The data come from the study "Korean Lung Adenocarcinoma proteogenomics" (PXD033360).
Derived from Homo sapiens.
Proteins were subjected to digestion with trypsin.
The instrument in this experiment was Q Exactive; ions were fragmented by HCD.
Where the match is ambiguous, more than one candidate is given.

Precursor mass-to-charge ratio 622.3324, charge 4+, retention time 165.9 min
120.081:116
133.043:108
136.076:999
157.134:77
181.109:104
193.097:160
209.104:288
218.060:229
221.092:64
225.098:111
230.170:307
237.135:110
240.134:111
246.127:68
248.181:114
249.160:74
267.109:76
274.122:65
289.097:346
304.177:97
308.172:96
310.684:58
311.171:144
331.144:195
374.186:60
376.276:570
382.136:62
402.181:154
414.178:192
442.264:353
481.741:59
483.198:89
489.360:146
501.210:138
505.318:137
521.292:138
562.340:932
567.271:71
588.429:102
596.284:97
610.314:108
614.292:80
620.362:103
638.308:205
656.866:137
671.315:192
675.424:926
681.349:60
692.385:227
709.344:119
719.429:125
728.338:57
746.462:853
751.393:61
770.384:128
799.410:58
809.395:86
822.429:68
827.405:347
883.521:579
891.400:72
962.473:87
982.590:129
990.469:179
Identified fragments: imm. Y (136.08); y3 (562.34); y4 (675.42); y5 (746.46); y6 (883.52); y1 (376.28); y6++ (442.26); b8 (827.41); AGC[+57.0215] internal (289.10); whole tag (230.17); HA internal (209.10); GC[+57.0215] internal (218.06); y11++ (692.39); GC[+57.0215]L internal (331.14); b3 (414.18); b6 (671.32); b9 (990.47); GY-CO internal (193.10); LAGC[+57.0215] internal (402.18); b4 (501.21); y10++ (656.87); y2 (505.32); y7 (982.59); b7 (770.38); imm. F (120.08); HS internal (225.10); VH internal (237.14); imm. C(cam) (133.04); HA-CO internal (181.11); b5-H2O (596.28); VHA internal (308.17); b4-H2O (483.20); a9 (962.47); b8-H2O (809.40); b5 (614.29); EH internal (267.11); C[+57.0215]L-CO internal (246.13); C[+57.0215]L internal (274.12); GY internal (221.09); a8 (799.41)
Ranked matches:
* FEHSLGVGYLAGC[+57.0215]LVHALGEK[+229.1629] (almost certain, 99%)
Theoretical neutral mass: 2485.2991 Da; Intensity explained: 82%; Backbone bonds with an ion: 16 of 20; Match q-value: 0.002; Source protein: Deoxynucleoside triphosphate triphosphohydrolase SAMHD1 (SAMHD1, Q9Y3Z3); Protein positions: 165-185; Taxon: Homo sapiens; Precursor neutral mass: 2485.300 Da; Residues whose order the peaks leave open: F1-H3, G12-L14